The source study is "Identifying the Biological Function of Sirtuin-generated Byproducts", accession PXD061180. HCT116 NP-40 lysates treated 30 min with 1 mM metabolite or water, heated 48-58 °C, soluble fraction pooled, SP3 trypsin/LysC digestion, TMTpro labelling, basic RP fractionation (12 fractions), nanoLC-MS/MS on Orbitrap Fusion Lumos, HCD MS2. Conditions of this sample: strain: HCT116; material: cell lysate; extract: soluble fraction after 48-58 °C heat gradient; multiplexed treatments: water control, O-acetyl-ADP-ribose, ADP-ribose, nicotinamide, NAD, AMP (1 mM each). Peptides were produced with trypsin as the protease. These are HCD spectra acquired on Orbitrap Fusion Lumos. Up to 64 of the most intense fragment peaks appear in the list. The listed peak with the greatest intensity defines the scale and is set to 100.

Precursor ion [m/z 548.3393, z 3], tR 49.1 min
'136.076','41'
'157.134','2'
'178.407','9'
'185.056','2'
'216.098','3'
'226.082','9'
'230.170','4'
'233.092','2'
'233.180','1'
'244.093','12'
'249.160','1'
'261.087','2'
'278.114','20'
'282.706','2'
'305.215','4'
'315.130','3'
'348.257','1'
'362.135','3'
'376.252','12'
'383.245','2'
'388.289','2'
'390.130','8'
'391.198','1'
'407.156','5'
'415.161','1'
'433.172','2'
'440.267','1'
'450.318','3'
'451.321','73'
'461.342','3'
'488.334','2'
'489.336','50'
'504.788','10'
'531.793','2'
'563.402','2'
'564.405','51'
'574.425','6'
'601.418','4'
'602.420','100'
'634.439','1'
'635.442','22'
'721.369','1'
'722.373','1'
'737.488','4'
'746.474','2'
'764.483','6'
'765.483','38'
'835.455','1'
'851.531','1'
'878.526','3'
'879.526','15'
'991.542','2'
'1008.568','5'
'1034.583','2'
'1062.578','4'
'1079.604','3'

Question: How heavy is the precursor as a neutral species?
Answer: 1641.996 Da, which is the difference m/z − 1.00728 multiplied by 3.

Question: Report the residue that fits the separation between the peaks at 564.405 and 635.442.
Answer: Observed 71.037, residue mass 71.037, matched to alanine (A).

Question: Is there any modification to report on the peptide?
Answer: Yes. To be listed: a TMTpro tag on the N-terminus and a TMTpro tag on K9.

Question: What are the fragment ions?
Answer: [(451.321, "y1"), (564.405, "y2"), (282.706, "y2++"), (635.442, "y3"), (764.483, "y4"), (878.526, "y5"), (376.252, "b1"), (489.336, "b2"), (602.420, "b3"), (765.483, "b4"), (879.526, "b5"), (1008.568, "b6"), (1079.604, "b7"), (746.474, "y4-H2O"), (991.542, "b6-NH3"), (1062.578, "b7-NH3"), (348.257, "a1"), (461.342, "a2"), (574.425, "a3"), (737.488, "a4"), (851.531, "a5"), (216.098, "int(NE-CO)"), (226.082, "int(NE-H2O)"), (244.093, "int(NE)"), (278.114, "int(YN)"), (315.130, "int(NEA)"), (391.198, "int(IYN)"), (407.156, "int(YNE)"), (136.076, "immonium Y"), (305.215, "whole tag")]

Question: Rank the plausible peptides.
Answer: [TMTpro]-ALIYNEALK[TMTpro], 99%

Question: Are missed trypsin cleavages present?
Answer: The peptide contains none.